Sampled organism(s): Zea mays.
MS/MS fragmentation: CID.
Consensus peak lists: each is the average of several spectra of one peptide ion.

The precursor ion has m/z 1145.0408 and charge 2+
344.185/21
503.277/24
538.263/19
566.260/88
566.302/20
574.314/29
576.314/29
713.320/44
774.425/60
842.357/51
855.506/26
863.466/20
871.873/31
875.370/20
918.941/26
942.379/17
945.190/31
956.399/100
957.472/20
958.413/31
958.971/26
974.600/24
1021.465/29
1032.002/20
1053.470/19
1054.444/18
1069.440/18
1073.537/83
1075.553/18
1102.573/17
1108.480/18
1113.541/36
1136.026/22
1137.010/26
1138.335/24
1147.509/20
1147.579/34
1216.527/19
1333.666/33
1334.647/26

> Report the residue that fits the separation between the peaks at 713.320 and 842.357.
It works out to 129.037, which fits glutamate (E) (residue mass 129.043).

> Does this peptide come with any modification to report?
The answer is yes: oxidation on M3.

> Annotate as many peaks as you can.
y5 at 503.28, y6 at 574.31, y8 at 774.43, y11 at 1073.54, y13 at 1333.67, y17^2+ at 918.94, b5 at 566.26, b6 at 713.32, b7 at 842.36, b8 at 956.40, b9 at 1053.47, b10 at 1216.53, a5 at 538.26, prec-H2O^2+ at 1136.03, y13 isotope at 1334.65

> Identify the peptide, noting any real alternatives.
FTM[Oxidation]GLFENPYPDSSLAGELGK
Certainty: 0.99